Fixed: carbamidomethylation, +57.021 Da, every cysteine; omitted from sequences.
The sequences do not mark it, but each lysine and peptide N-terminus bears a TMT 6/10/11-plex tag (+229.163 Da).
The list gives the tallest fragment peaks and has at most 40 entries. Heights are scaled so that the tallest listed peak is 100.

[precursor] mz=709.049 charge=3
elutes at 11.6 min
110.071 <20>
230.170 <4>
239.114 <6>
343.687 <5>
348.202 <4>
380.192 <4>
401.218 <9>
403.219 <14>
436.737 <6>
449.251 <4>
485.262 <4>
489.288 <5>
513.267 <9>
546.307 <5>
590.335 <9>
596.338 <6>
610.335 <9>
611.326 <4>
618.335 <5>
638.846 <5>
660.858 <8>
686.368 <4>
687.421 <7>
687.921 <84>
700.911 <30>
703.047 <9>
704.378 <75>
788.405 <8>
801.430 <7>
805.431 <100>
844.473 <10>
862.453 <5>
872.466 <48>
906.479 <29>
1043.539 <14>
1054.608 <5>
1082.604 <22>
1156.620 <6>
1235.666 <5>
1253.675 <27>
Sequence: TSATNPAPLHTPPGPNAPR (near certain)
Modified residues: only the fixed ones
Theoretical neutral mass: 2124.1279 Da
Cleavages seen: 10 of 18
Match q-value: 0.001
Protein: Glc8 protein (CTHT_0050510, G0SD23)
Protein positions: 2-20
Neutral mass: 2124.125 Da
Order not fixed by the main ion series: T1-A3, G14-R19
Identified fragments:
Imm-H 110.071
whole tag 230.170
int. HT 239.114
int. PLH 348.202
int. NPAP 380.192
y8++ 403.219
int. PLHT 449.251
b3+ 489.288
y10-H2O++ 513.267
int. PLHTP 546.307
b4+ 590.335
b10++ 610.335
y6+ 611.326
y12-H2O++ 618.335
b11++ 660.858
b5-H2O+ 686.368
prec-H2O+++ 703.047
b5+ 704.378
y8-NH3+ 788.405
b6+ 801.430
y8+ 805.431
a7+ 844.473
b7+ 872.466
y9+ 906.479
y10+ 1043.539
a9+ 1054.608
b9+ 1082.604
y11+ 1156.620
y12-H2O+ 1235.666
y12+ 1253.675

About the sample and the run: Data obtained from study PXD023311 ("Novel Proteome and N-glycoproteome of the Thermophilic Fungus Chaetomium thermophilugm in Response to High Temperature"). Sample origin: Thermochaetoides thermophila. Conditions of this sample: strain: CGMCC 3.17990; material: mycelium; medium: CCM medium; time: 3 days growth; temperature: 30, 50 and 55 °C mixed in one TMT set; fraction: 15. The peptides result from digestion with trypsin. Instrument = Q Exactive Plus; fragmentation = HCD.